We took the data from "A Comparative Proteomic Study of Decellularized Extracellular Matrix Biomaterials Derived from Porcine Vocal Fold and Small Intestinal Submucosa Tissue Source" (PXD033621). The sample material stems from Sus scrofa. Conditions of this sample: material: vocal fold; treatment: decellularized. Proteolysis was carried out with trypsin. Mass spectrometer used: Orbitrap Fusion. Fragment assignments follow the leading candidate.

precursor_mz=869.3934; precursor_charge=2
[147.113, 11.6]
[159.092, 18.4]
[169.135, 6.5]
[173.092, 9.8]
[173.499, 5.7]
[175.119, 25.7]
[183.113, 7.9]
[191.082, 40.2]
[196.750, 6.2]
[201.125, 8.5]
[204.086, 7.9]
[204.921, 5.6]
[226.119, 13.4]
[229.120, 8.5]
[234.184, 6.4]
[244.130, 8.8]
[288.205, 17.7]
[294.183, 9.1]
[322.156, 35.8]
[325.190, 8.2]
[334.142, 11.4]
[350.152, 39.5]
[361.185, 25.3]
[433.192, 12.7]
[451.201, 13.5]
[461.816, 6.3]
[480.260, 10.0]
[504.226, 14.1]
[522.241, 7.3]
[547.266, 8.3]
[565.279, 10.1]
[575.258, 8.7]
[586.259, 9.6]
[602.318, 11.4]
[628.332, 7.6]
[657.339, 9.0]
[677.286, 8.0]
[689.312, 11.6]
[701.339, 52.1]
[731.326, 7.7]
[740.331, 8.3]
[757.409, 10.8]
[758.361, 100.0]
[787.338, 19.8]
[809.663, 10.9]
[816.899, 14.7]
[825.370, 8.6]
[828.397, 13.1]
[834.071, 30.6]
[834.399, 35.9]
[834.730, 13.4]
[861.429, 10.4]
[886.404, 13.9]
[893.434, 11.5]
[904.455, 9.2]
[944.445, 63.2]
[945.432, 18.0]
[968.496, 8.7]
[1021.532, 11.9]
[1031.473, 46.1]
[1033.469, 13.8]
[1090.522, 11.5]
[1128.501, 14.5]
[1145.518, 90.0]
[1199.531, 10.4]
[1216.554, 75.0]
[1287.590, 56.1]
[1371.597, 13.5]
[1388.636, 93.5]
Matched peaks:
175.119  y1 +R
361.185  y3 +GE
547.266  y4 +W
701.339  y6 +PG
758.361  y7 +G
944.445  y8 +W
1031.473  y9 +S
1145.518  y10 +N
1216.554  y11 +A
1287.590  y12 +A
1388.636  y13 +T
350.152  b2 +YW
451.201  b3 +T
522.241  b4 +A
1128.501  y10-NH3
1199.531  y11-NH3
433.192  b3-H2O
504.226  b4-H2O
689.312  b6-H2O
322.156  a2
173.092  internal-TA
226.119  internal-TAA-H2O
244.130  internal-TAA
159.092  imm(W)
Candidate: YWTAANSWGPGWGER
ID confidence: very high
Chemical formula: C81H104N22O22 | Error: +1.5 ppm | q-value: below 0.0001 | Measured neutral mass: 1736.772 Da | Order taken from the database: Y1-W2, P10-G11, G13-E14